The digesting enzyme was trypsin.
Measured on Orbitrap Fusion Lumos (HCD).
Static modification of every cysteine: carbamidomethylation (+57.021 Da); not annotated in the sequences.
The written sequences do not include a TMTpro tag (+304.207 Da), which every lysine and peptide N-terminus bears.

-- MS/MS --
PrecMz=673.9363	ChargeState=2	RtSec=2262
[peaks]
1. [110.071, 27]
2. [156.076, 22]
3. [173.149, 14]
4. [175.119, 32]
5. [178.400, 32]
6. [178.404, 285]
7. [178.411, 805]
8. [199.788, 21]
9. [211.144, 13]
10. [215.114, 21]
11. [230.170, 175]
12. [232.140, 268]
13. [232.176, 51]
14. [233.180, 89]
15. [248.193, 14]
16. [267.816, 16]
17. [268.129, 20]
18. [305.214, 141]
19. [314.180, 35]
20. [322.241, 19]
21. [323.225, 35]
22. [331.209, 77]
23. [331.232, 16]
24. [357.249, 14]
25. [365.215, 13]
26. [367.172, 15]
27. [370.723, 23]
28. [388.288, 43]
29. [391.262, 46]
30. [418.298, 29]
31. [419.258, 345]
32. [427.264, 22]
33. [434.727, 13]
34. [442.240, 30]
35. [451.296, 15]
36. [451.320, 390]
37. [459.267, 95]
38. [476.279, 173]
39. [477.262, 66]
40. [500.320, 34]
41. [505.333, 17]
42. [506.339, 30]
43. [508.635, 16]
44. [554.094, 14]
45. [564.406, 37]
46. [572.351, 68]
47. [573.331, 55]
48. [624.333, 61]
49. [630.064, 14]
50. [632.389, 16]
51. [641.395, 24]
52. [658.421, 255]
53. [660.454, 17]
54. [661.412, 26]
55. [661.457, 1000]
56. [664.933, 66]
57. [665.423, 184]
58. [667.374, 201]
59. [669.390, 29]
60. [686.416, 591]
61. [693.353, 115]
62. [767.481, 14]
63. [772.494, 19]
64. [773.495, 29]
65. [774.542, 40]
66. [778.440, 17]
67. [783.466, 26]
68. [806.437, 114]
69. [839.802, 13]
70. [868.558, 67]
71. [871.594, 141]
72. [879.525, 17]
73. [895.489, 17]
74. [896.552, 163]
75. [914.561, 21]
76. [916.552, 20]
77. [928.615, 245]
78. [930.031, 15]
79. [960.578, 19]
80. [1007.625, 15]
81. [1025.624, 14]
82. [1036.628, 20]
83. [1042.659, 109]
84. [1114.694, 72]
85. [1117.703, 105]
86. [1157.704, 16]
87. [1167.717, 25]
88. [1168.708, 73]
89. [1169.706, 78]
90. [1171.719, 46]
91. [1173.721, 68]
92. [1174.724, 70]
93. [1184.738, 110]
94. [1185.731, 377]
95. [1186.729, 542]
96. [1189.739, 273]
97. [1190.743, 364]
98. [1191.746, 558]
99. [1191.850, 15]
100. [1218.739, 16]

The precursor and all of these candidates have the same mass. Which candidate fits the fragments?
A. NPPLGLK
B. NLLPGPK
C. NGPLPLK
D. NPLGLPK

Result: C, NGPLPLK.

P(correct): 0.99
Fragment ions:
m/z 305.21: cleaved tag
m/z 365.22: GPLP internal
m/z 391.26: a1+
m/z 419.26: b1+
m/z 451.32: y1+
m/z 476.28: b2+
m/z 564.41: y2+
m/z 573.33: b3+
m/z 658.42: a4+
m/z 661.46: y3+
m/z 664.93: p-H2O++
m/z 665.42: p-NH3++
m/z 669.39: b4-NH3+
m/z 686.42: b4+
m/z 774.54: y4+
m/z 783.47: b5+
m/z 868.56: a6+
m/z 871.59: y5+
m/z 879.53: b6-NH3+
m/z 896.55: b6+
m/z 928.62: y6+